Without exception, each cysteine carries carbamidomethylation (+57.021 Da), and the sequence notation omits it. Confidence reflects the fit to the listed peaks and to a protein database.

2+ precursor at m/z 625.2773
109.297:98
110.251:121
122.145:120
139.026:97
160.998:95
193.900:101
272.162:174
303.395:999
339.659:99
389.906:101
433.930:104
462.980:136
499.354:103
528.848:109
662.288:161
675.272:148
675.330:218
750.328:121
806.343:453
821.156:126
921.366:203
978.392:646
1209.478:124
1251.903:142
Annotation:
y7	662.288
y9 +GS	806.343
y10 +D	921.366
y11 +G	978.392
b3 +TGL	272.162
Best match: TGLGDGSGNGSGDR - high
Modified residues: none
Molecular formula: C46H76N18O23
Bonds covered: 4 of 13
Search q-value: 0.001
From protein: Farmer, isoform H (frm, B7Z0B9)
Organism: Drosophila melanogaster

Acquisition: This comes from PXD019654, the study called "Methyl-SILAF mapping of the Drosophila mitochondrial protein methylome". In terms of species, the sample is from Drosophila melanogaster. Protease used: trypsin. Which fragmentation method? HCD.